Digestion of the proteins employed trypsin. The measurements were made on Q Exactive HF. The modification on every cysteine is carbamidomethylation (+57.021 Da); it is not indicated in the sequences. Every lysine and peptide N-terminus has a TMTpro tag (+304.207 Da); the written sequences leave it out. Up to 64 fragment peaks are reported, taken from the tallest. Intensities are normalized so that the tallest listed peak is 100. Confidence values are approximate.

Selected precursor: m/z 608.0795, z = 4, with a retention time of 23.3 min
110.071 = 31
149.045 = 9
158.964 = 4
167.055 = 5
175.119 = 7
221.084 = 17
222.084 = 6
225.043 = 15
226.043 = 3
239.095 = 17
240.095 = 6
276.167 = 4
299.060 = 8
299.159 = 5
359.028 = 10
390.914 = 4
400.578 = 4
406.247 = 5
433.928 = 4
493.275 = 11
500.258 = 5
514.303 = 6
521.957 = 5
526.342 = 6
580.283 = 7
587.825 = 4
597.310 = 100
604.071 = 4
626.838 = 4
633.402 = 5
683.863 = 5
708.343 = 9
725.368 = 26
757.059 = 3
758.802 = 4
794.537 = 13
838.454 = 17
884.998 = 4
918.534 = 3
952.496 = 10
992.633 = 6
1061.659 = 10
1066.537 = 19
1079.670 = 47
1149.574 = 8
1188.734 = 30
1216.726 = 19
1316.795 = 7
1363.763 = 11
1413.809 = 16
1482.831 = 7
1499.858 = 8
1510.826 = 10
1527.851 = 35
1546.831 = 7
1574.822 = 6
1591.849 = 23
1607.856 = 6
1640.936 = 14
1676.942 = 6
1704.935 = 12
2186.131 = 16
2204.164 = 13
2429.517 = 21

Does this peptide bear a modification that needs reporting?
Yes, the peptide carries oxidation on M7.

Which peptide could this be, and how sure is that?
* GKPTSHM(ox)NNLQPSHTR (very high)

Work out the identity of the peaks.
110.071,imm(H)
175.119,y1
276.167,y2
299.159,y5++
406.247,b6+++
493.275,b8+++
500.258,y4
580.283,y5-NH3
597.310,y5
708.343,y6-NH3
725.368,y6
794.537,b2
838.454,y7
952.496,y8
992.633,b4
1061.659,b5-H2O
1066.537,y9
1079.670,b5
1149.574,y10-CH4SO
1188.734,a6
1216.726,b6
1363.763,b7
1413.809,b8-CH4SO
1527.851,b9-CH4SO
1574.822,b9-NH3
1591.849,b9
1640.936,b10-CH4SO
1676.942,a10
1704.935,b10

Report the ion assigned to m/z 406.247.
The identity of the m/z 406.247 peak is b6+++: the first 6 residues (GKPTSH), charge 3+.

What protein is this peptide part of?
NADH-ubiquinone oxidoreductase chain 4 (Nd4, A7XYB9), residues 417 to 432.

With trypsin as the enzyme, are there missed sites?
No, none.